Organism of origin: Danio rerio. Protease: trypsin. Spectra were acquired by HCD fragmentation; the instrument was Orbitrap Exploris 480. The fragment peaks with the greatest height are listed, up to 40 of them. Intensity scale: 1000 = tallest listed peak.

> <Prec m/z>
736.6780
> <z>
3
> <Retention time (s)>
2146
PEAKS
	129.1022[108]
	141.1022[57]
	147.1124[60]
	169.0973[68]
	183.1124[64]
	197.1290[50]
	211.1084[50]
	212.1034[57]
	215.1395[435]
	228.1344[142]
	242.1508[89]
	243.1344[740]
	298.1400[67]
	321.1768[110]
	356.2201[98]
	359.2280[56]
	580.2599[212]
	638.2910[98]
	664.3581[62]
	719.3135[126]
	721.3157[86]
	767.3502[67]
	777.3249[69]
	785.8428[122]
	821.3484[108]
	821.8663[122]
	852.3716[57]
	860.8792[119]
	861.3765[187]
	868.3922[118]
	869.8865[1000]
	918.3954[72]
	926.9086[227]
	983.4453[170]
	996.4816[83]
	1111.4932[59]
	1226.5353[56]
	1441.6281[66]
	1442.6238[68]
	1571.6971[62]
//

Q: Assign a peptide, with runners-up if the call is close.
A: LELNPAENTDDKTESTESSK [99%]

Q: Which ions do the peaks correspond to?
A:
129.1022	y1-H2O
141.1022	int. PA-CO
147.1124	y1
169.0973	int. PA
212.1034	int. NP
215.1395	a2
228.1344	int. LN
243.1344	b2
298.1400	int. PAE
321.1768	y3
356.2201	b3
638.2910	y6
721.3157	y13++
767.3502	y7
777.3249	y14-NH3++
785.8428	y14++
821.3484	y15++
860.8792	y16-H2O++
861.3765	y16-NH3++
868.3922	y8
869.8865	y16++
918.3954	y17-NH3++
926.9086	y17++
983.4453	y18++
996.4816	y9
1111.4932	y10
1226.5353	y11
1441.6281	y13
1442.6238	y13 M+1

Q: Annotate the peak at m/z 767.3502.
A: The annotation at m/z 767.3502 is y7, which stands for the last 7 residues (ESTESSK), charge 1+.

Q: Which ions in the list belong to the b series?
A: b2 and b3.

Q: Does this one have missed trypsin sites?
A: 1 left uncut: after K12.

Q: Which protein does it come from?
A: Hypoxia up-regulated protein 1 (hyou1, Q7ZUW2), residues 952 to 971.